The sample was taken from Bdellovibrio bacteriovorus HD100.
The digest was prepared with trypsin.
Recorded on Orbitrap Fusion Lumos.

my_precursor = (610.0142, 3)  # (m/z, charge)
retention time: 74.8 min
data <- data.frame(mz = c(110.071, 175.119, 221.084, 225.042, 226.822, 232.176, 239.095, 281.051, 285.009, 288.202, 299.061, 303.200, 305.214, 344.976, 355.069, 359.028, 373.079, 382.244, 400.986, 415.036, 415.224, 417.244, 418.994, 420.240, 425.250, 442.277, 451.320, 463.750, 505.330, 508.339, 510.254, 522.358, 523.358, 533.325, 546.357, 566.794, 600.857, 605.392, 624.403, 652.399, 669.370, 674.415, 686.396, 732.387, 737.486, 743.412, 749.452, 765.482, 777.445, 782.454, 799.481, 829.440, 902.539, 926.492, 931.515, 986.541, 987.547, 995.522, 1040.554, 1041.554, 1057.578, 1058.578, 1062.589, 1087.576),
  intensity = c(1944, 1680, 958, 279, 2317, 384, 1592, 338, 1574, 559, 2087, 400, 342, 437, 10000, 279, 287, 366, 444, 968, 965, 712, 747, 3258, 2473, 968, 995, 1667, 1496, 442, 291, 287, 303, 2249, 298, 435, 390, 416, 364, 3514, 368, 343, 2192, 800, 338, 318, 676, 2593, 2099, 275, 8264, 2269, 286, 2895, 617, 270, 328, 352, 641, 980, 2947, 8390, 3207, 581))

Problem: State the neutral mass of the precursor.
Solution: First m/z − 1.00728, then × 3: 1827.021 Da.

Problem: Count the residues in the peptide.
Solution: Residue count: 13.

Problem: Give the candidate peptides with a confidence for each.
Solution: {"[+304.2071]-TVFIHPPSIDELR": "99%"}

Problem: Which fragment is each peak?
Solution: [(110.07, "immonium H"), (175.12, "y1"), (288.20, "y2"), (305.21, "intact tag"), (415.22, "y7++"), (417.24, "y3"), (463.75, "y8++"), (505.33, "b2"), (510.25, "internal PPSID"), (624.40, "a3"), (652.40, "b3"), (732.39, "y6"), (737.49, "a4"), (765.48, "b4"), (829.44, "y7"), (902.54, "b5"), (926.49, "y8")]
Apparently also in the isolation window: [+304.2071]-DIPFPGLR, charge 2, m/z 609.86; its peaks: y4 442.28, b2 533.33, y6 686.40, b4 777.45, y7 799.48, b6 931.52